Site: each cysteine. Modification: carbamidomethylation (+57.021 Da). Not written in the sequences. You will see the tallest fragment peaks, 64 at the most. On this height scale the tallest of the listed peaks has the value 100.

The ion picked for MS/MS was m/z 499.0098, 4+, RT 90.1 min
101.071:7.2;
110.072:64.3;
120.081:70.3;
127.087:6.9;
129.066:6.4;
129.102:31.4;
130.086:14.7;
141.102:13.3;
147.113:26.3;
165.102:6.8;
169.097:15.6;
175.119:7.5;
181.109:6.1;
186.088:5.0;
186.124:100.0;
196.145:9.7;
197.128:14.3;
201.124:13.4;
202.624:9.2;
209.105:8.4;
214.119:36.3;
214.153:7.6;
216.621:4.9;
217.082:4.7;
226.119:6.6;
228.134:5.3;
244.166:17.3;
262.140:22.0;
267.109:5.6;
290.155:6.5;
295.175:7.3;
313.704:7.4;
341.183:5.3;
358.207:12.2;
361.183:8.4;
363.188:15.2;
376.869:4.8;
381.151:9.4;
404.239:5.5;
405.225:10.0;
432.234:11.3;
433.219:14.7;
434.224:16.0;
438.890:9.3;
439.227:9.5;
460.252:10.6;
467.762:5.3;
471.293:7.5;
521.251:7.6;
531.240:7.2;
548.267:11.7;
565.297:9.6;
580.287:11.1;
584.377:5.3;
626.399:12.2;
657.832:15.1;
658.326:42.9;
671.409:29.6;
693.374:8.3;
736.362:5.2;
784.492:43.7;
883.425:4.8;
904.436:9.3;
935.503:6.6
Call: QIAHFLLEHGADINATDK (confidence 90%)
Modifications: none | Calculated mass: 1992.0065 Da | Cleavages seen: 7 of 17 | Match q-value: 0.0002 | From protein: Flagellar associated protein (CHLRE_14g614850v5, A0A2K3CXH6) | Location: 119-136 | Organism: Chlamydomonas reinhardtii | Order taken from the database: Q1-E8, G10-I13
Annotated peaks: 101.071 a1, 110.072 H immonium, 120.081 F immonium, 129.066 internal GA, 129.102 y1-H2O, 130.086 y1-NH3, 147.113 y1, 186.088 internal NA, 209.105 y4-NH3 2+, 214.153 a2, 216.621 b4-H2O 2+, 217.082 internal TD, 228.134 internal IN, 262.140 y2, 267.109 internal EH, 290.155 b5-H2O 2+, 295.175 b3-H2O, 363.188 y3, 381.151 internal HGAD, 432.234 b4-H2O, 433.219 b4-NH3, 434.224 y4, 467.762 b8-H2O 2+, 521.251 y10 2+, 531.240 y5-NH3, 548.267 y5, 565.297 b10-NH3 2+, 580.287 b5-NH3, 657.832 b12-H2O 2+, 658.326 b12-NH3 2+, 693.374 b6-NH3, 904.436 y9, 935.503 b8-NH3

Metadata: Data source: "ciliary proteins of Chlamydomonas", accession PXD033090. In terms of species, the sample is from Chlamydomonas reinhardtii. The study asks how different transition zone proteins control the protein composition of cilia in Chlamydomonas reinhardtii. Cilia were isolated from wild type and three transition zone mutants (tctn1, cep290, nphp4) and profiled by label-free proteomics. Experimental condition: strain: 21gr (CC-1690, mt+); genotype: wild type; material: cilia. Proteolytic enzyme: trypsin. Peptides were fragmented with HCD and the spectra were recorded on Q Exactive HF.